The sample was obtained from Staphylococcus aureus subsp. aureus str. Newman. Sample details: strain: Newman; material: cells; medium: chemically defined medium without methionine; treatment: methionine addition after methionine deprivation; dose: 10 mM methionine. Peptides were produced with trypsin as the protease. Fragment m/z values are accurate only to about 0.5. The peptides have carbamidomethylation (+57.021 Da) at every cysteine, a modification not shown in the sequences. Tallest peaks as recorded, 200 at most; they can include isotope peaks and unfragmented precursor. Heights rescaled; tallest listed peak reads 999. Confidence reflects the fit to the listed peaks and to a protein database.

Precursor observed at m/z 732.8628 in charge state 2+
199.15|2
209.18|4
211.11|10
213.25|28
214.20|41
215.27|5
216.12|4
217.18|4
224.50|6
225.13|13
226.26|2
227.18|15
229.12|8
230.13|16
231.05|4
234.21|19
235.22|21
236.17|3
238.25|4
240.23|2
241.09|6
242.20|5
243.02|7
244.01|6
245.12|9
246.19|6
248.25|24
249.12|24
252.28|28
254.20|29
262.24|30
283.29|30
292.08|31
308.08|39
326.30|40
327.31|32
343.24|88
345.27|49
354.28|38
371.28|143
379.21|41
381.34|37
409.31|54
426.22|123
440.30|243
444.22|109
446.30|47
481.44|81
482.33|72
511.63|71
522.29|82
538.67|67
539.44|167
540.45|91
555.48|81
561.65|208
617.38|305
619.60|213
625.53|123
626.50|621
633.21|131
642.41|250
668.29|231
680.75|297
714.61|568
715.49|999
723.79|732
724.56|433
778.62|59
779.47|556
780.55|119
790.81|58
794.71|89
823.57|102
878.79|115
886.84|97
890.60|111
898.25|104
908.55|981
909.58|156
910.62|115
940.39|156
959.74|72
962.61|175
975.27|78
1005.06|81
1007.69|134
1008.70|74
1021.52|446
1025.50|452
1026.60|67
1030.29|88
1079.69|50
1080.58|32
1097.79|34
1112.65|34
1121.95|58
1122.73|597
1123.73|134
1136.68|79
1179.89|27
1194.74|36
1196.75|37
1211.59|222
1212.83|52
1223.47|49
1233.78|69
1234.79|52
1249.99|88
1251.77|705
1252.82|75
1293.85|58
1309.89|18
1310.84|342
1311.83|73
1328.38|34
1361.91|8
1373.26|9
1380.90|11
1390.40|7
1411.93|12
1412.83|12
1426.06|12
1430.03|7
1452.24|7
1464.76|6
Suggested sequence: NVETIEHSDWVK[Label:13C(6)15N(2)]
Probability: 99%
Next best: nothing close
Calculated monoisotopic mass: 1463.7136 Da
Precursor mass error: -1.7 ppm
Explained intensity: 54%
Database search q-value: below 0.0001
Protein: Acetolactate synthase (ilvB, A0A0H3K9N7)
Position in protein: 363-374
Taxon: Staphylococcus aureus
Marked peaks: y(2) = 254.20, y(3) = 440.30, y(4) = 555.48, y(5) = 642.41, y(6) = 779.47, y(7) = 908.55, y(8) = 1021.52, y(9) = 1122.73, y(10) = 1251.77, y(10)(2+) = 626.50, b(2) = 214.20, b(3) = 343.24, b(4) = 444.22, b(7) = 823.57, b(9) = 1025.50, b(10) = 1211.59, b(11) = 1310.84, y(10)-18 = 1233.78, y(10)-18(2+) = 617.38, b(3)-17 = 326.30, b(4)-18 = 426.22, b(5)-18 = 539.44, parent-18(2+) = 723.79, y(6)+i = 780.55, y(7)+i = 909.58, b(9)+i = 1026.60, y(9)+i = 1123.73, y(10)-18+i = 1234.79, y(10)+i = 1252.82, b(11)+i = 1311.83